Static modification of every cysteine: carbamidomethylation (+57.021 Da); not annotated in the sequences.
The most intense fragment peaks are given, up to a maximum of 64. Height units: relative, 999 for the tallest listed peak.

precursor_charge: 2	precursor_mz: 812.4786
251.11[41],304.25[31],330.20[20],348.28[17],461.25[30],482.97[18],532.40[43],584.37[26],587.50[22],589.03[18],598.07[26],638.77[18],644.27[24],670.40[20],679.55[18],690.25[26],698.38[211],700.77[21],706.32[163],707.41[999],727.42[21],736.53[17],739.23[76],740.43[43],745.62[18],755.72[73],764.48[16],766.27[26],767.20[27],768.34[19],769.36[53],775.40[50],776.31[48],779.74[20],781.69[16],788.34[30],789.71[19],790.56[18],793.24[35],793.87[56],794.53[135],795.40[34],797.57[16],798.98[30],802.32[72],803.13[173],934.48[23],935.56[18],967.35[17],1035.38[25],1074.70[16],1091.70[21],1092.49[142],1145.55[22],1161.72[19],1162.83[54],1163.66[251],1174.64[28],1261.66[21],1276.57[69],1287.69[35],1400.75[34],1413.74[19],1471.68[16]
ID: LPHLAGTEQNLLLAK[Label:13C(6)] - 0.99
Mass error: -1.5 ppm
Bond coverage: 7 of 14
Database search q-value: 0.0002
From protein: N-acetylated-alpha-linked acidic dipeptidase 2 (Naalad2, Q9CZR2)
Position in protein: 70-84
Assigned peaks: 707.41 -> y13++ | 1163.66 -> y11 | 698.38 -> y13-H2O++ | 803.13 -> precursor-H2O++ | 1092.49 -> y10 | 532.40 -> b5 | 1287.69 -> b12 | 1400.75 -> b13 | 788.34 -> y7-NH3 | 461.25 -> b4 | 1174.64 -> b11 | 690.25 -> b7 | 934.48 -> y8 | 1145.55 -> y11-H2O | 330.20 -> b3-H2O | 935.56 -> y8 isotope

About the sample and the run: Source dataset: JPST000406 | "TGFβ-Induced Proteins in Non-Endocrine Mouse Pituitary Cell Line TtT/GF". Species: Mus musculus. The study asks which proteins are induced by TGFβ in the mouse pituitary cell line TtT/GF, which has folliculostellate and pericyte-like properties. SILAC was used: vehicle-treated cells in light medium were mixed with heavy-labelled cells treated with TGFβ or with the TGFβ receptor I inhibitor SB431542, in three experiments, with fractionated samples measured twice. Recorded for this sample: strain: TtT/GF; material: cultured cells; silac mix: vehicle (light) and SB431542 TGFβ receptor I inhibitor (heavy); fraction: fraction 15. Enzyme: trypsin. Acquisition was done on LTQ Orbitrap. The fragment scans are low resolution (about ±0.5 m/z).